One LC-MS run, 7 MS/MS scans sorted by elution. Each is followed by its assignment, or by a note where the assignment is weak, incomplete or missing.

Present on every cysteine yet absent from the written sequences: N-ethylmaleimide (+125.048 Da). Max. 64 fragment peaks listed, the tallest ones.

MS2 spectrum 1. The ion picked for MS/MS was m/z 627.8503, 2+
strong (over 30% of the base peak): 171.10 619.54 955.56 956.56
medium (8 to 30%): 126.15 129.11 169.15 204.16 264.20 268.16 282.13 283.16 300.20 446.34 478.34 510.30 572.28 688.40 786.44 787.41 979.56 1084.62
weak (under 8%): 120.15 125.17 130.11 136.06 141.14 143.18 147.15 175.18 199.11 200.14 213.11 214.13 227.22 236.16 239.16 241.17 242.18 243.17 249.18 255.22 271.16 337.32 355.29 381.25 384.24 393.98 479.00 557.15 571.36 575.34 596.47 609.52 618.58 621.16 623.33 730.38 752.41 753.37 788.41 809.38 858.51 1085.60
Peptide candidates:
1. (+42.01)-KEPAVLELEGK (85%)
Molecular formula: C56H95N13O19
Precursor mass error: -0.5 ppm
Share of listed intensity explained: 52%
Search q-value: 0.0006
Annotation: 129.11 is y1-H2O, 143.18 is a1, 147.15 is y1, 171.10 is b1, 204.16 is y2, 282.13 is b2-H2O, 300.20 is b2, 446.34 is y4, 478.34 is y9++, 575.34 is y5, 688.40 is y6, 787.41 is y7, 788.41 is y7 isotope, 809.38 is b7, 858.51 is y8, 955.56 is y9, 956.56 is y9 isotope, 1084.62 is y10, 1085.60 is y10 isotope

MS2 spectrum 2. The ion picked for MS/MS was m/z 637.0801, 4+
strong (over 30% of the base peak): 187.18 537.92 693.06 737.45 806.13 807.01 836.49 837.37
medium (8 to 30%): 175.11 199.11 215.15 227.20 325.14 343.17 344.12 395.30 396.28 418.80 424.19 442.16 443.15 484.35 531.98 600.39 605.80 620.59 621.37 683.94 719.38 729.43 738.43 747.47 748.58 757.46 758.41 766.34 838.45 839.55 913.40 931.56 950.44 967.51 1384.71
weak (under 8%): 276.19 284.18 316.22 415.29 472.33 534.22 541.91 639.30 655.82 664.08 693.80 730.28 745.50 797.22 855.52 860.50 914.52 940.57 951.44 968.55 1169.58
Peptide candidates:
1. (+42.01)-YHVPVVVVPEGSASDTHEQAILR (80%)
Annotation: 175.11 is y1, 325.14 is b2-H2O, 343.17 is b2, 418.80 is b7++, 424.19 is b3-H2O, 442.16 is b3, 472.33 is y4, 484.35 is y8++, 537.92 is y15+++, 541.91 is y9++, 600.39 is y5, 683.94 is y13-H2O++, 693.06 is y13++, 719.38 is b6-H2O, 729.43 is y6, 730.28 is y6 isotope, 737.45 is b6, 738.43 is b6 isotope, 748.58 is y14-H2O++, 757.46 is y14++, 806.13 is y15++, 836.49 is b7, 855.52 is y16++, 950.44 is y8-NH3, 951.44 is y8-NH3 isotope, 967.51 is y8, 968.55 is y8 isotope, 1169.58 is y10, 1384.71 is y13

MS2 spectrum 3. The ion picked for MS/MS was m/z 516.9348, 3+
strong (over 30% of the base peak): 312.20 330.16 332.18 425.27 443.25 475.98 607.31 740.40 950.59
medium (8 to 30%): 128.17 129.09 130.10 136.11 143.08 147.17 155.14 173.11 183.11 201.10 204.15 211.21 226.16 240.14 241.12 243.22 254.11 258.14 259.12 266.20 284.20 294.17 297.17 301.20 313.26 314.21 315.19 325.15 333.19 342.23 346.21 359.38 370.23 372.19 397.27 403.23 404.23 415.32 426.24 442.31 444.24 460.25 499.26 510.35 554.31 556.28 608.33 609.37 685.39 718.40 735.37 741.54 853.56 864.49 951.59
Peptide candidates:
1. (+42.01)-ISSLLEEQFQQGK (85%)
Molecular formula: C68H109N17O24
Precursor mass error: -0.4 ppm
Share of listed intensity explained: 44%
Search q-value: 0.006
Annotation: 128.17 is a1, 129.09 is y1-H2O, 147.17 is y1, 204.15 is y2, 243.22 is b2, 312.20 is b3-H2O, 314.21 is y3-H2O, 315.19 is y3-NH3, 330.16 is b3, 332.18 is y3, 425.27 is b4-H2O, 426.24 is b4-H2O isotope, 443.25 is b4, 444.24 is b4 isotope, 460.25 is y4, 556.28 is b5, 607.31 is y5, 608.33 is y5 isotope, 609.37 is b10++, 685.39 is b6, 735.37 is y6, 864.49 is y7

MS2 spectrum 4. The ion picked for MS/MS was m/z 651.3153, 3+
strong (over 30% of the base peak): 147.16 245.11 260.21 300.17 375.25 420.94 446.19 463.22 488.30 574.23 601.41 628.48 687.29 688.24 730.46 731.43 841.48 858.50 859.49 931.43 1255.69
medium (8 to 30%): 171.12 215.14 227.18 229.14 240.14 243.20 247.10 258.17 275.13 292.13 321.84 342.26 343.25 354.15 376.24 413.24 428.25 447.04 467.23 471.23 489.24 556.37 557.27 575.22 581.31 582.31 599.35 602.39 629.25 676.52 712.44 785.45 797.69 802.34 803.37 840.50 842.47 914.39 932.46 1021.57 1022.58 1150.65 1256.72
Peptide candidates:
1. (+42.01)-M(+15.99)QQQLDEYQELLDIK (45%)
Annotation: 147.16 is y1, 243.20 is y2-NH3, 260.21 is y2, 375.25 is y3, 376.24 is y3 isotope, 428.25 is b3-H2O, 446.19 is b3, 447.04 is b3 isotope, 488.30 is y4, 557.27 is b4-NH3, 574.23 is b4, 575.22 is b4 isotope, 601.41 is y5, 602.39 is y5 isotope, 676.52 is b10++, 687.29 is b5, 688.24 is b5 isotope, 712.44 is y6-H2O, 730.46 is y6, 731.43 is y6 isotope, 802.34 is b6, 840.50 is y7-H2O, 858.50 is y7, 859.49 is y7 isotope, 914.39 is b7-NH3, 931.43 is b7, 932.46 is b7 isotope, 1021.57 is y8, 1022.58 is y8 isotope, 1150.65 is y9

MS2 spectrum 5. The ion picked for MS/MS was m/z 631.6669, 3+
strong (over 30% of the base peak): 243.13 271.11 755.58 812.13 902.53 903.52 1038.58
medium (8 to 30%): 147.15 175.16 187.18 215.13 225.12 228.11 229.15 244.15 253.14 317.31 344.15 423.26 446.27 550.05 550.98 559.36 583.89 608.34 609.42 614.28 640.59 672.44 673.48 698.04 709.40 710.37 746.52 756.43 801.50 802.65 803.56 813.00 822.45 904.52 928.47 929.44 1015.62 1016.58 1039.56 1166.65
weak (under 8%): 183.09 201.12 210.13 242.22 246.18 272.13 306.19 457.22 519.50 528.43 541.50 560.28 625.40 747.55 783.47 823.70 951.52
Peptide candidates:
1. (+42.01)-DLLDDLKSELTGKFEK (60%)
Annotation: 147.15 is y1, 243.13 is a2, 253.14 is b2-H2O, 271.11 is b2, 423.26 is y3, 583.89 is y10++ or b10-H2O++, 608.34 is y5, 614.28 is b5, 640.59 is y11++, 698.04 is y12++, 709.40 is y6, 710.37 is y6 isotope, 746.52 is y13-H2O++, 755.58 is y13++, 812.13 is y14++, 822.45 is y7, 951.52 is y8, 1038.58 is y9, 1039.56 is y9 isotope, 1166.65 is y10

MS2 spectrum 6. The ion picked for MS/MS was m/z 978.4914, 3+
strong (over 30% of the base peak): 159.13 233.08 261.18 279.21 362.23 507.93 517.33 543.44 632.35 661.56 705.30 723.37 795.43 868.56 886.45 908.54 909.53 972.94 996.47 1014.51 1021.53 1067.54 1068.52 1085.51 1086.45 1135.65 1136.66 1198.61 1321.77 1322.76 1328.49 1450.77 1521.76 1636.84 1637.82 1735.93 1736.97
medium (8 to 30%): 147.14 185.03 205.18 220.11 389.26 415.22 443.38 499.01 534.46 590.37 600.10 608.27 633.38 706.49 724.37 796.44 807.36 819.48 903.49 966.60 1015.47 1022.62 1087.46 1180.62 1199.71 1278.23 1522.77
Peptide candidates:
1. (+42.01)-VHTVEDYQAIVDAEWNILYDKLEK (70%)
Annotation: 147.14 is y1, 159.13 is imm(W), 261.18 is b2-H2O, 279.21 is b2, 362.23 is b6++ or b3-H2O, 389.26 is y3, 507.93 is b8++ or y12+++, 517.33 is y4, 534.46 is b9-H2O++, 543.44 is b9++, 590.37 is b5-H2O, 600.10 is b10++, 608.27 is b5, 632.35 is y5, 661.56 is y10++, 705.30 is b6-H2O, 723.37 is b6, 724.37 is b6 isotope, 795.43 is y6, 796.44 is y6 isotope, 807.36 is b14++, 868.56 is y14++, 886.45 is b7, 908.54 is y7, 909.53 is y7 isotope, 996.47 is b8-H2O, 1014.51 is b8, 1015.47 is b8 isotope, 1021.53 is y8, 1022.62 is y8 isotope, 1067.54 is b9-H2O, 1068.52 is b9-H2O isotope, 1085.51 is b9, 1086.45 is b9 isotope, 1135.65 is y9, 1136.66 is y9 isotope, 1180.62 is b10-H2O, 1198.61 is b10, 1199.71 is b10 isotope, 1321.77 is y10, 1322.76 is y10 isotope, 1328.49 is y22++, 1450.77 is y11, 1521.76 is y12, 1522.77 is y12 isotope, 1636.84 is y13, 1637.82 is y13 isotope, 1735.93 is y14, 1736.97 is y14 isotope

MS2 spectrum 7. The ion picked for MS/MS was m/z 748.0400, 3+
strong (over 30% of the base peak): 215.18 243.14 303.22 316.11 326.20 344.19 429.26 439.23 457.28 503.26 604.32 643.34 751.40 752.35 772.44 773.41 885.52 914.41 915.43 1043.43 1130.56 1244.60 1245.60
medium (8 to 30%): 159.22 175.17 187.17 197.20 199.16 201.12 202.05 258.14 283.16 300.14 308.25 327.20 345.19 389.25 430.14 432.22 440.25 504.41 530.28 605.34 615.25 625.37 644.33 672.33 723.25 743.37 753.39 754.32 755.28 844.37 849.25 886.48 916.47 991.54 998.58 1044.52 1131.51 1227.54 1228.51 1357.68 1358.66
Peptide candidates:
1. (+42.01)-TVTIWEIINSEYFTAEQR (85%)
Molecular formula: C102H152N24O33
Precursor mass error: +1.3 ppm
Share of listed intensity explained: 77%
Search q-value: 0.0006
Annotation: 159.22 is imm(W), 175.17 is y1, 215.18 is a2, 243.14 is b2, 303.22 is y2, 316.11 is a3, 326.20 is b3-H2O, 344.19 is b3, 432.22 is y3, 439.23 is b4-H2O, 440.25 is b4-H2O isotope, 457.28 is b4, 503.26 is y4, 504.41 is y4 isotope, 604.32 is y5, 605.34 is y5 isotope, 625.37 is b5-H2O, 643.34 is b5, 644.33 is b5 isotope, 751.40 is y6, 752.35 is y6 isotope, 754.32 is b6-H2O, 772.44 is b6, 885.52 is b7, 886.48 is b7 isotope, 914.41 is y7, 915.43 is y7 isotope, 991.54 is y16-H2O++, 998.58 is b8, 1043.43 is y8, 1044.52 is y8 isotope, 1130.56 is y9, 1131.51 is y9 isotope, 1227.54 is y10-NH3, 1228.51 is y10-NH3 isotope, 1244.60 is y10, 1245.60 is y10 isotope, 1357.68 is y11, 1358.66 is y11 isotope

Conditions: The study's record names Homo sapiens and Mus musculus. The sample: extract: in-gel tryptic digest. The sample was digested using trypsin. Spectra were acquired by HCD fragmentation; the instrument was Orbitrap Fusion Lumos. MS2 resolution: low (0.5 m/z tolerance).